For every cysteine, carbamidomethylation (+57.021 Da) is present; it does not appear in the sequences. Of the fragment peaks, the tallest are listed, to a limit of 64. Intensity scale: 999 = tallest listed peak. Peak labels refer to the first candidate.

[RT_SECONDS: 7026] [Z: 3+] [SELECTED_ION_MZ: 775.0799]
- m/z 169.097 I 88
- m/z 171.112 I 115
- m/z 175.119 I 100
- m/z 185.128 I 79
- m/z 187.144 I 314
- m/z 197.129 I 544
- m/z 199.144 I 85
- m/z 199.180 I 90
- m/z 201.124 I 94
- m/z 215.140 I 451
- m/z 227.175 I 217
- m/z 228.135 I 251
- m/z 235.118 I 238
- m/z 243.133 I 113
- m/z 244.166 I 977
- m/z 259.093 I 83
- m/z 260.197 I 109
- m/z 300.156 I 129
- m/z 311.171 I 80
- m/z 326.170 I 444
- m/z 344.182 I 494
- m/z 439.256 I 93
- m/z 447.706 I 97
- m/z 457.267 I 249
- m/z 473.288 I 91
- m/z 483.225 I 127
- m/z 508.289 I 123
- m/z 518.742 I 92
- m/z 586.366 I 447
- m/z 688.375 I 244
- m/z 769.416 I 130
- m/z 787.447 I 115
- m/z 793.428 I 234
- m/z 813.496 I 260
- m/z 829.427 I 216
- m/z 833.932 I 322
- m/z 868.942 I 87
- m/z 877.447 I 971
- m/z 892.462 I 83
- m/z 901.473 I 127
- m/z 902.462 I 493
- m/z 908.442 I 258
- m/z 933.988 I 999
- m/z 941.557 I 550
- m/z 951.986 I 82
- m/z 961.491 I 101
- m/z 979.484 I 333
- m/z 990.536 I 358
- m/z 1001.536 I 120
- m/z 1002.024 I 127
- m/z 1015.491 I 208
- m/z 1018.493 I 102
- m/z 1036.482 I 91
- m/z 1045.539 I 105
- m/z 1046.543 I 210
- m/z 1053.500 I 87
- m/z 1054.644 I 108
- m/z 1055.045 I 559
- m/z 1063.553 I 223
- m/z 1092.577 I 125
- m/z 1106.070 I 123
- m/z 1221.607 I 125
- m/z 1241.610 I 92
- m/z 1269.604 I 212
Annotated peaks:
ion	m/z
y(1)	175.12
y(4)	473.29
y(5)	586.37
y(7)	813.50
y(9)	941.56
y(10)	1054.64
y(15)++	833.93
y(16)++	877.45
y(17)++	933.99
y(18)++	990.54
y(19)++	1055.05
b(2)	215.14
b(3)	344.18
b(4)	457.27
b(11)	1269.60
y(16)-NH3++	868.94
y(19)-NH3++	1046.54
b(2)-H2O	197.13
b(3)-H2O	326.17
b(4)-H2O	439.26
a(2)	187.14
a(11)	1241.61
precursor-NH3+++	769.42
internal IG	171.11
internal IA	185.13
internal IL-CO	199.18
internal LS	201.12
internal IL	227.18
internal NI	228.14
internal EI	243.13
Leading candidate: LTEILSETCSIIGANILNIAR and a sodium ion in place of a proton (+21.982 Da), position not fixed by the fragments 0.90
From protein: S-adenosylmethionine decarboxylase proenzyme (speD, P0A7F7) | Species: Escherichia coli | Measured neutral mass: 2322.218 Da

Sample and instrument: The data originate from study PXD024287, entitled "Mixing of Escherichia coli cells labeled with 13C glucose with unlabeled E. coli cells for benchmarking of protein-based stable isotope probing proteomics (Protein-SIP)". Source species: Escherichia coli. Recorded for this sample: strain: K-12; material: cell pellet; medium: M9 minimal medium with glucose. The protein sample was treated with trypsin for digestion. Mass spectrometer Q Exactive Plus, fragmentation HCD.